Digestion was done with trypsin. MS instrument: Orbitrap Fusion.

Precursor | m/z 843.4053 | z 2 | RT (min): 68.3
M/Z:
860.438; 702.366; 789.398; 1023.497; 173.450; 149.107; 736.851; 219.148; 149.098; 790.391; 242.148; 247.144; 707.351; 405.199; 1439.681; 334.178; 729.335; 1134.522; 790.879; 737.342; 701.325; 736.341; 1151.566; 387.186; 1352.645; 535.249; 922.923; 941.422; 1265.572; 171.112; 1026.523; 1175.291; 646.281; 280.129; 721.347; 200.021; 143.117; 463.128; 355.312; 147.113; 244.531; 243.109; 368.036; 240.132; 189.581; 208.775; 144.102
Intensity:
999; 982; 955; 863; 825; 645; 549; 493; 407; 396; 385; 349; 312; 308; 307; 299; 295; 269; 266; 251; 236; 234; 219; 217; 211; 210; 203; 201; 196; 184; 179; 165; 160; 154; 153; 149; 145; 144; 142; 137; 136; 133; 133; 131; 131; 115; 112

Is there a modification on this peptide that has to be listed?
None.

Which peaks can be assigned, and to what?
147.113  y1
219.148  a2
243.109  internal-NQ
247.144  b2
334.178  b3
387.186  y3-H2O
405.199  y3
535.249  b5
646.281  b6-NH3
702.366  y6
789.398  y7
860.438  y8
1023.497  y9
1134.522  y10-NH3
1151.566  y10
1352.645  y12
1439.681  y13

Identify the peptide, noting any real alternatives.
  VFSSNQYASPTVEEK (0.99)

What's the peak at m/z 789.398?
The ion y7 accounts for m/z 789.398: the last 7 residues (SPTVEEK), charge 1+.